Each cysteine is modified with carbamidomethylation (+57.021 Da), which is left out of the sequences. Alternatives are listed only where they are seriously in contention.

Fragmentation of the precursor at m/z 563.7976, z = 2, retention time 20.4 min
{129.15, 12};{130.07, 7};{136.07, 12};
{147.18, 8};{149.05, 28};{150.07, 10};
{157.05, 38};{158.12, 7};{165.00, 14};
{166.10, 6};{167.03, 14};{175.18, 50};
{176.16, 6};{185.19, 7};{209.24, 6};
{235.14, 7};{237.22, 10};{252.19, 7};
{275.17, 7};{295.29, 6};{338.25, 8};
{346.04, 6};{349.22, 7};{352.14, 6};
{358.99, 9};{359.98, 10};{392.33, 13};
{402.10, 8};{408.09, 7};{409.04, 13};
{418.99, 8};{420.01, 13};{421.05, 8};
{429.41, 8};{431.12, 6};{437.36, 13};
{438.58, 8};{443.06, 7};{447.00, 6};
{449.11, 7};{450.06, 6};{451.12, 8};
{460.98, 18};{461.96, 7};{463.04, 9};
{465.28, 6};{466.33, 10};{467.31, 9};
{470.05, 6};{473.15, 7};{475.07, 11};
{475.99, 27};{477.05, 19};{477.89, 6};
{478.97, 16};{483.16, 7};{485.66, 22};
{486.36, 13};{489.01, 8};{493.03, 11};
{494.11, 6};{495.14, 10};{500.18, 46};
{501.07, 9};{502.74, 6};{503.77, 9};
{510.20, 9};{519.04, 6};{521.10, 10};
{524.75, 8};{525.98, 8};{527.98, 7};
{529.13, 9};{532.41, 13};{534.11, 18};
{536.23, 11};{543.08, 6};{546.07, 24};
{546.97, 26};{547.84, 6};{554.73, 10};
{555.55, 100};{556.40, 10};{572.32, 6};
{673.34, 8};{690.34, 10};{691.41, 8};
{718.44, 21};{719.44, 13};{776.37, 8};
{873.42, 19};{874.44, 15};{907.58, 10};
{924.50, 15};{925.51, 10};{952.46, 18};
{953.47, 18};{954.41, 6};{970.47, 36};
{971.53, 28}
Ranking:
1) RPPGFYPHR	very strong
Modified residues: none | Calculated mass: 1125.5832 Da | Matched intensity: 24% | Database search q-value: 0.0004 | Source protein: tRNA endonuclease ANKZF1 (ANKZF1, Q9H8Y5) | Residues: 156-164 | Measured neutral mass: 1125.581 Da | Peptide ends: one end was not made by the enzyme | Residues whose order the peaks leave open: P7-H8
Peak labels: {"129.15": "a1", "136.07": "Y immonium", "157.05": "y1-H2O", "175.18": "y1", "237.22": "b2-NH3", "408.09": "b4", "409.04": "y3", "437.36": "y7(2+)", "554.73": "prec-H2O(2+)", "572.32": "y4", "718.44": "b6", "776.37": "y6", "873.42": "y7", "952.46": "b8", "970.47": "y8", "971.53": "y8 M+1"}

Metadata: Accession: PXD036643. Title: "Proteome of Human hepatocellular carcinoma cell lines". Organism(s): Homo sapiens. Recorded for this sample: run type: fraction series; strain: HCCLM3; material: cultured cells; health: hepatocellular carcinoma; medium: DMEM with 10% fetal bovine serum; extract: whole-cell lysate tryptic peptides, high-pH reversed-phase fractionated; fraction: 5. Proteolytic enzyme: trypsin. MS2 spectra: HCD, acquired on Q Exactive HF. Fragment m/z values are accurate only to about 0.5.